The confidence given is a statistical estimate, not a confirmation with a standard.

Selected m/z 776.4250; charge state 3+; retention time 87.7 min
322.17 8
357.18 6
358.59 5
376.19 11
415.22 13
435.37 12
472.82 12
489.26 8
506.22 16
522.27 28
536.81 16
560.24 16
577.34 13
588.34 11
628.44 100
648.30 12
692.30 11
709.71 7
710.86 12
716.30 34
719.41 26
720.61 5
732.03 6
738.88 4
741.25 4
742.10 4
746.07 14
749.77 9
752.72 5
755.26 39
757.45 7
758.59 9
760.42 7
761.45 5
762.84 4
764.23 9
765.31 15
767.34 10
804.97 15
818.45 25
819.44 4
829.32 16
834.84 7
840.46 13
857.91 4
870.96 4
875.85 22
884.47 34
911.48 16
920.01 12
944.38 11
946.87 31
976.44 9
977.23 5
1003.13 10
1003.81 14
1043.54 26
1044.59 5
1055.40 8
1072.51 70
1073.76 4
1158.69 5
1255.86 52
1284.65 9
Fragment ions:
m/z 322.17: y2
m/z 506.22: y4
m/z 577.34: y5
m/z 648.30: y6
m/z 719.41: y7
m/z 818.45: y8
m/z 1043.54: y11
m/z 522.27: y11 2+
m/z 1158.69: y12
m/z 628.44: y13 2+
m/z 692.30: y14 2+
m/z 749.77: y15 2+
m/z 588.34: b4
m/z 716.30: b5
m/z 829.32: b6
m/z 415.22: b6 2+
m/z 944.38: b7
m/z 472.82: b7 2+
m/z 1072.51: b8
m/z 1284.65: b10
m/z 755.26: b13 2+
m/z 804.97: b14 2+
m/z 840.46: b15 2+
m/z 875.85: b16 2+
m/z 911.48: b17 2+
m/z 946.87: b18 2+
m/z 1003.81: b19 2+
m/z 710.86: b12-H2O 2+
m/z 489.26: a3 or y4-NH3
m/z 560.24: y5-NH3 or a4
m/z 720.61: y7 13C
m/z 819.44: y8 13C
m/z 1044.59: y11 13C
Candidate peptides:
1) [TMT6plex]-ISSAQLDQPDPGAVAAAAIFR	near certain, 99%
Modifications: a TMT 6/10/11-plex tag on the N-terminus
Precursor mass error: +2.0 ppm
Backbone bonds with an ion: 14 of 20
Protein: Triokinase/FMN cyclase (Tkfc, Q8VC30)
Cleavage: one end was not made by the enzyme
Residues the ladder does not order: I1-A4, P11-A13, F20-R21

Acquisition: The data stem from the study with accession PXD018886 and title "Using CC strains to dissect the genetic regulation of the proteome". The analysed material came from Mus musculus. The sample: material: liver; strain: Collaborative Cross inbred strains (mixed); mixed: 10 Collaborative Cross mice of both sexes plus pooled reference channel. Digestion: trypsin. The instrument in this experiment was Orbitrap Fusion Lumos; ions were fragmented by CID. Fragment tolerance: 0.5 m/z.